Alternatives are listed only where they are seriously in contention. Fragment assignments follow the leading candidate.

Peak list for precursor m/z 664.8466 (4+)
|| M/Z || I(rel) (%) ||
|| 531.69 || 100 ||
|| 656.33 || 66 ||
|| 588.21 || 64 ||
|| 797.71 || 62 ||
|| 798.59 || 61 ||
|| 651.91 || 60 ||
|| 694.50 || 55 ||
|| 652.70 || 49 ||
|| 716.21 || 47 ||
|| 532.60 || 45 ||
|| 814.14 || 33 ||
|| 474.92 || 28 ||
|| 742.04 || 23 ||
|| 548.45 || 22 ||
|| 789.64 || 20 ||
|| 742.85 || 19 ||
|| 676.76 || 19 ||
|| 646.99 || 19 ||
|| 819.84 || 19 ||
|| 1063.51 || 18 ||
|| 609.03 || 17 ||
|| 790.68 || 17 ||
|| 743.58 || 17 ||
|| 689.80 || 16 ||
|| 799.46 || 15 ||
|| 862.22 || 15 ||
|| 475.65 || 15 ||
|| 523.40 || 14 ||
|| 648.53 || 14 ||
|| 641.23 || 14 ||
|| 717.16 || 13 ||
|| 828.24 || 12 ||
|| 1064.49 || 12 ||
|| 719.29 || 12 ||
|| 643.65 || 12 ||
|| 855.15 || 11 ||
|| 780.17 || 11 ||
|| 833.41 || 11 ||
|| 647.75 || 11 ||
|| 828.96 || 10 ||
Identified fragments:
mz,ion
588.21,y7++
797.71,y10++
651.91,y8++
716.21,y9++
474.92,y5++
742.04,b12++
646.99,y13+++
1063.51,b9
609.03,y12+++
862.22,y11++
523.40,b9-H2O++
1064.49,b9 13C
719.29,b6
855.15,b14++
833.41,b7 or y4
Match: AETEC[Carbamidomethyl]QNTEYQQLLDIK[TMTpro]IR
Estimated confidence: 99%
Modifications: carbamidomethylation on C5 and a TMTpro tag on K17
Formula: C107[13C]7H187N29[15N]2O39S
Monoisotopic mass: 2655.3499 Da
Precursor mass error: +2.8 ppm
Explained intensity: 38%
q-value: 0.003
Protein's organism: Homo sapiens
Residues whose order the peaks leave open: A1-Q6, D15-R19

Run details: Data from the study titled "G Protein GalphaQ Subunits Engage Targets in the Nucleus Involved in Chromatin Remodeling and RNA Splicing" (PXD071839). Sampled organism(s): Homo sapiens. Conditions of this sample: strain: HEK293A; material: cells; extract: streptavidin pulldown of biotinylated proteins; multiplexed conditions: Galphaq(Q209L)-TurboID, Galphaq(wild type)-TurboID, TurboID-CaaX control. Proteins were subjected to digestion with trypsin. The spectra come from Orbitrap Fusion, and fragmentation was by CID. The fragment scans are low resolution (about ±0.5 m/z).